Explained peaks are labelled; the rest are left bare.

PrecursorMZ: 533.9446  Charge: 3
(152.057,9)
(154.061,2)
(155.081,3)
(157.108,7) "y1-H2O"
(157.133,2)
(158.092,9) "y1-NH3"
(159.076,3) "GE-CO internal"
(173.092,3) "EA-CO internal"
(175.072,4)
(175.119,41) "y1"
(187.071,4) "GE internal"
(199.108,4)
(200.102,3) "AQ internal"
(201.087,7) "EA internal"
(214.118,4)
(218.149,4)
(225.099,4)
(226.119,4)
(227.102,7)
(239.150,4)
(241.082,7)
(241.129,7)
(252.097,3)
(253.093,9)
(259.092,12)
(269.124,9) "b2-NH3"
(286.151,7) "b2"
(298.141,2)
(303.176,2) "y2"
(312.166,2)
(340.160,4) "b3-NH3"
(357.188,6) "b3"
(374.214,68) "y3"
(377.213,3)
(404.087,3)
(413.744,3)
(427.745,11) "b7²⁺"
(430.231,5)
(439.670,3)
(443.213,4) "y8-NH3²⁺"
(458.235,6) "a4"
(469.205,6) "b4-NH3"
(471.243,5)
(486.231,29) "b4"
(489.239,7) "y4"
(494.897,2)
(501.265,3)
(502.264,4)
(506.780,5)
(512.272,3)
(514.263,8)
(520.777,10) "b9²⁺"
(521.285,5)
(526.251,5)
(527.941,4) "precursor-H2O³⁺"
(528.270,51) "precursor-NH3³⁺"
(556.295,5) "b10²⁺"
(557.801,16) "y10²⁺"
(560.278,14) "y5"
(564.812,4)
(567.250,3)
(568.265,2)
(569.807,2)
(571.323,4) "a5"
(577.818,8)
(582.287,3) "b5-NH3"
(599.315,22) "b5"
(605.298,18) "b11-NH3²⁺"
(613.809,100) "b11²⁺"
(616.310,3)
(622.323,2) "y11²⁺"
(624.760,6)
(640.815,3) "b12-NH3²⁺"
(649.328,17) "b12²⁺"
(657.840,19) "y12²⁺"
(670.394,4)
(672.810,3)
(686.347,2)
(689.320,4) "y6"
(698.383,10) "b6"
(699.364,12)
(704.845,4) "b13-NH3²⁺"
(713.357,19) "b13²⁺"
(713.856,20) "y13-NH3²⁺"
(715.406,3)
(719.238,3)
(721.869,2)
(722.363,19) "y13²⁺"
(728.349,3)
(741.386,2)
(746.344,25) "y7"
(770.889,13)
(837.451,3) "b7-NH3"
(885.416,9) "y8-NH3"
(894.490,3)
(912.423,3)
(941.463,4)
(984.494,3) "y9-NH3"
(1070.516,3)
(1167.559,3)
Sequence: REAEIVRGEADAQR
Confidence: confident, 99%
Theoretical neutral mass: 1598.8125 Da
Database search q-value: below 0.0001
Protein's organism: Ruegeria pomeroyi
Neutral mass: 1598.812 Da
Residues whose order the peaks leave open: none

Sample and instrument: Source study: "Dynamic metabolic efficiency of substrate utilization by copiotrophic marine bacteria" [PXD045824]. Organisms in this study: Alteromonas macleodii and Ruegeria pomeroyi DSS-3. Conditions of this sample: strain: DSS-3; material: cells; medium: glucose + acetate. Proteins were digested with trypsin. The instrument was Orbitrap Fusion.